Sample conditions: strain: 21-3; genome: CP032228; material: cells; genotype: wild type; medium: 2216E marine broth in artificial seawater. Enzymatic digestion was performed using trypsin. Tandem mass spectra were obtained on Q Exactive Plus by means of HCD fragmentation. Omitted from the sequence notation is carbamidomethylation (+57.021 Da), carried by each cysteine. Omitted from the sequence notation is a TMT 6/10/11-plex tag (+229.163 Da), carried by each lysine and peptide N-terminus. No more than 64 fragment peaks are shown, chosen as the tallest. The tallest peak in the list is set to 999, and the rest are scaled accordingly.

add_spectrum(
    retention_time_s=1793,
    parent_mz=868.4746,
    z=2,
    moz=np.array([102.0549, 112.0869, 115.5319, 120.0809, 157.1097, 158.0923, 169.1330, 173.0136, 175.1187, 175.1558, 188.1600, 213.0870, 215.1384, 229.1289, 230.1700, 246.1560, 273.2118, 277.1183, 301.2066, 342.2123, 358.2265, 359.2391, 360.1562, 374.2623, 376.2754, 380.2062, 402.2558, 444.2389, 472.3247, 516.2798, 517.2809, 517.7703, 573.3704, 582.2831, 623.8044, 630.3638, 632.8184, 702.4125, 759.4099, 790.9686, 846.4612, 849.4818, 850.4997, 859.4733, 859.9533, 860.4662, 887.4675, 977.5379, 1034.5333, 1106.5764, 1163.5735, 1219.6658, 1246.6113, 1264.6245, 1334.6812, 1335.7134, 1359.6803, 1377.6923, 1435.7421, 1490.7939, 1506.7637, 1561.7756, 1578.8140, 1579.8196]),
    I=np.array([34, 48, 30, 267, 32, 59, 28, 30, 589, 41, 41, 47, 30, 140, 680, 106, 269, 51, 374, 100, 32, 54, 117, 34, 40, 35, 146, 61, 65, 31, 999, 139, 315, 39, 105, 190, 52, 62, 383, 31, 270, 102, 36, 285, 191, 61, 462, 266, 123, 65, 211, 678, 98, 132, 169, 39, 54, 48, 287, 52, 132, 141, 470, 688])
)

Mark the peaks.
imm(E) (102.0549); imm(R-17) (112.0869); imm(F) (120.0809); y1-18 (157.1097); y1-17 (158.0923); y1 (175.1187); internal TI (215.1384); y2-17 (229.1289); cleaved tag (230.1700); y2 (246.1560); a1 (273.2118); internal FE (277.1183); b1 (301.2066); y3-17 (342.2123); y3 (359.2391); a2 (374.2623); b2 (402.2558); y4 (472.3247); b3 (517.2809); y5 (573.3704); b4 (630.3638); y6 (702.4125); b5 (759.4099); y7 (849.4818); parent-18^2 (859.4733); parent-17^2 (859.9533); b6 (887.4675); y8 (977.5379); b7 (1034.5333); y9 (1106.5764); b8 (1163.5735); y10 (1219.6658); b9-18 (1246.6113); b9 (1264.6245); y11 (1334.6812); y12 (1435.7421); b11 (1490.7939)

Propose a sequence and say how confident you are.
1) ATDLEQFETILAR (prob. 0.99)

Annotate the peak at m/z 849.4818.
m/z 849.4818 is labelled y7, which refers to the last 7 residues (FETILAR), charge 1+.

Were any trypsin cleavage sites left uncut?
None were missed.

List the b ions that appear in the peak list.
b1, b2, b3, b4, b5, b6, b7, b8, b9 and b11.

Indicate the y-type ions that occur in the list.
y1, y2, y3, y4, y5, y6, y7, y8, y9, y10, y11 and y12.